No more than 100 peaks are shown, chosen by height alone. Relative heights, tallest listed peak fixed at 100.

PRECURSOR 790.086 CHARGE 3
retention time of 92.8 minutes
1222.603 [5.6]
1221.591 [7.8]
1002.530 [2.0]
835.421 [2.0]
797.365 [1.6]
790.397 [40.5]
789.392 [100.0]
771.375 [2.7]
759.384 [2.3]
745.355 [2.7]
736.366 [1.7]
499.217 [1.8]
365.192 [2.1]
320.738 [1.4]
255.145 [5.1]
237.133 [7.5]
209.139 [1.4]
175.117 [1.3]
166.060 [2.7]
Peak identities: 1221.59 [y10+], 237.13 [b2+], 1222.60 [y10+ M+1], 365.19 [b3+], 1002.53 [y17++], 835.42 [b7+], 736.37 [b6+], 797.37 [y6+], 209.14 [a2+]
Candidate: VHQIEEVLAKPVIDDEDYKK, 0.90
Modified residues: none
Elemental formula: C106H170N26O35
Monoisotopic mass: 2367.2322 Da
Cleavages seen: 6 of 19
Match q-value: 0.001
From protein: Ubiquitin carboxyl-terminal hydrolase 1 (UBP1, P25037)
Organism: Saccharomyces cerevisiae
Precursor neutral mass: 2367.236 Da

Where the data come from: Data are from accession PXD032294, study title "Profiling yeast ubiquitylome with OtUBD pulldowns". Organism of origin: Saccharomyces cerevisiae. Experimental condition: material: whole cell lysate, affinity pulldown eluate; medium: YPD; time: mid-exponential phase. The protease used was trypsin. Spectrometer: Q Exactive.